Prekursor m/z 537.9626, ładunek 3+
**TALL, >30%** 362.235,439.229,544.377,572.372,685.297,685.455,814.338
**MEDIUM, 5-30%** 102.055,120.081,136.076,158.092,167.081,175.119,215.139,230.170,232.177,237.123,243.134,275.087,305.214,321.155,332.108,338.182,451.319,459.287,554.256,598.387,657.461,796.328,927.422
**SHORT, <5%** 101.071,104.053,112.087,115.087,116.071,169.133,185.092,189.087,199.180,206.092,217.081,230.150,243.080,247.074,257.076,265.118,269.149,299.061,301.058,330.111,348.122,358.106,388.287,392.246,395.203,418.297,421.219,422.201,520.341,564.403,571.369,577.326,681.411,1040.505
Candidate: [TMTpro]-GPIILEMDTYR [99%]
Monoisotopic mass: 1610.8663 Da; Mass error: -0.2 ppm; Bond coverage: 10 of 10; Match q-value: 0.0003; Neutral mass: 1610.866 Da
Marked peaks: b3+ 572.372; b1+ 362.235; a3+ 544.377; b4+ 685.455; y3+ 439.229; y6+ 814.338; y5+ 685.297; y1+ 175.119; immonium Y 136.076; y7+ 927.422; y4+ 554.256; intact tag 305.214; immonium E 102.055; a4+ 657.461; y2-NH3+ 321.155; internal LE-CO 215.139; y1-NH3+ 158.092; internal LE 243.134; internal TY-CO 237.123; b2+ 459.287; y2+ 338.182; y6-H2O+ 796.328; immonium M 104.053; y8+ 1040.505; internal MDT 348.122; internal MD 247.074; internal TY 265.118; y3-NH3+ 422.201; internal DT-CO 189.087; immonium R-NH3 112.087; internal DT 217.081; y3-H2O+ 421.219; internal MDT-H2O 330.111

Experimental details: The sample was sourced from Arabidopsis thaliana. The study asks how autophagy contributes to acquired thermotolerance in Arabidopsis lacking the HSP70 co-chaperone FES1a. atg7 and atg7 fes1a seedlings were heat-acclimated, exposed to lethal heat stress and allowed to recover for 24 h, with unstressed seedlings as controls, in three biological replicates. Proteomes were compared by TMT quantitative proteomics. Experimental condition: material: seedlings; medium: MS solid medium. Digestion was done with trypsin. Fragmentation by HCD; spectra measured on Q Exactive HF.